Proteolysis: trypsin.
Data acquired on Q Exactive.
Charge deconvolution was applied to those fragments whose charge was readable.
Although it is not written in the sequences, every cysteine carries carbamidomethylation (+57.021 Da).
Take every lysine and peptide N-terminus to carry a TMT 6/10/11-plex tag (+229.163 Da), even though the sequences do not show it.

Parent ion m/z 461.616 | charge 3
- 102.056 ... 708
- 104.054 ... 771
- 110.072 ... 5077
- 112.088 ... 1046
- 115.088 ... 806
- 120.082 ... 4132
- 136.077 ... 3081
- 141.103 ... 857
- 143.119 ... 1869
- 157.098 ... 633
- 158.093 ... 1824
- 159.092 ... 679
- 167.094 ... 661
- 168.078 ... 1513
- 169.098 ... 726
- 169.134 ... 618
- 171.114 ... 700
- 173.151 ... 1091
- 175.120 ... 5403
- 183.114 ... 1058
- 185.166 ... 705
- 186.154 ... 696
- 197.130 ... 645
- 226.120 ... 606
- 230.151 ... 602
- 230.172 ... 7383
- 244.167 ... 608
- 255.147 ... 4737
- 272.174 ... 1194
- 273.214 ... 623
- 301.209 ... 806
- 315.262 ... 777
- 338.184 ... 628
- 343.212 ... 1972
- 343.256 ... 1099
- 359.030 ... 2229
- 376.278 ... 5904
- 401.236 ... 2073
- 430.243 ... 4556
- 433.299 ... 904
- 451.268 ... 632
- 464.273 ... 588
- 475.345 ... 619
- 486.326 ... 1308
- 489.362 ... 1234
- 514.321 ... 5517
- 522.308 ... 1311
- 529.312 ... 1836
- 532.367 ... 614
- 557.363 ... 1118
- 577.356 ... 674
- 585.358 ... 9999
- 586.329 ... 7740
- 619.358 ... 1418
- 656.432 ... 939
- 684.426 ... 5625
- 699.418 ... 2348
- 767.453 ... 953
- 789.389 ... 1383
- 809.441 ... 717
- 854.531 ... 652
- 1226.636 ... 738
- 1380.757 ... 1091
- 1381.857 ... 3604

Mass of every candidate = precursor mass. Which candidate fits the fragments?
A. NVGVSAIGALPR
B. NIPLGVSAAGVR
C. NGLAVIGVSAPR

Choice C, NGLAVIGVSAPR.

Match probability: 99%
Peaks accounted for: 175.120 = y1; 272.174 = y2; 343.212 = y3; 430.243 = y4; 529.312 = y5; 586.329 = y6; 699.418 = y7; 401.236 = b2; 514.321 = b3; 585.358 = b4; 684.426 = b5; 854.531 = b7; 158.093 = y1-NH3; 255.147 = y2-NH3; 486.326 = a3; 557.363 = a4; 656.432 = a5; 141.103 = internal AP-CO; 143.119 = internal GL-CO; 157.098 = internal GV; 169.098 = internal AP; 171.114 = internal GL; 112.088 = imm. R-NH3; 230.172 = cleaved tag